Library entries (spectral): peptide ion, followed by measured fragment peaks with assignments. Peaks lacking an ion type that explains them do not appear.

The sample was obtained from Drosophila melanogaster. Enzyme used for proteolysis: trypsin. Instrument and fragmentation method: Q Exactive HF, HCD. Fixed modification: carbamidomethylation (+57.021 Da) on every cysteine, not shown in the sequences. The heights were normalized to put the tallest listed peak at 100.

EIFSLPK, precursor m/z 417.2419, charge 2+
```
591.352(20) y5;
444.281(30) y4;
372.192(2) b3-18;
357.248(14) y3;
296.179(6) y5(2+);
244.166(100) y2;
235.109(7) int FS;
226.155(15) y2-18;
225.124(5) b2-18;
217.097(8) int FS-18;
215.139(39) a2;
211.143(2) int LP;
207.113(11) int FS-28;
183.150(2) int LP-28;
147.113(18) y1;
130.087(6) y1-17;
129.103(12) y1-18;
120.081(98) imm(F);
102.055(5) a1;
101.108(2) imm(K);
86.097(42) imm(L/I);
84.081(10) imm(K-17);
84.045(5) imm(E-18);
70.066(19) imm(P)
```
Confidence: firm, 98%

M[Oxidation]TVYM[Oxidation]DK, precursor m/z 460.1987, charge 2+
```
671.305(32) y5;
607.309(21) y5-64;
572.239(100) y4;
508.239(27) y4-64;
409.176(26) y3;
345.179(35) y3-64;
262.141(21) y2;
249.091(26) b2;
185.093(9) b2-64;
147.113(97) y1;
136.076(25) imm(Y);
130.086(52) y1-17;
129.102(89) y1-18;
88.040(30) imm(D);
84.082(100) imm(K-17);
74.061(26) imm(T);
72.082(58) imm(V)
```
Confidence: firm, 99%

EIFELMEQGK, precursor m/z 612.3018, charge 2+
```
981.465(23) y8;
834.399(17) y7;
688.332(4) y6-17;
592.276(22) y5;
461.234(23) y4;
443.225(5) y4-18;
390.202(8) b3;
372.189(7) b3-18;
315.166(6) y3-17;
314.180(7) y3-18;
277.120(37) int FE;
259.107(18) int FE-18;
249.123(51) int FE-28;
243.134(8) b2;
225.122(4) b2-18;
215.139(66) a2;
204.134(5) y2;
186.124(4) y2-18;
147.113(8) y1;
129.102(5) y1-18;
120.081(100) imm(F);
102.055(5) a1;
86.097(32) imm(L/I)
```
Confidence: firm, 99%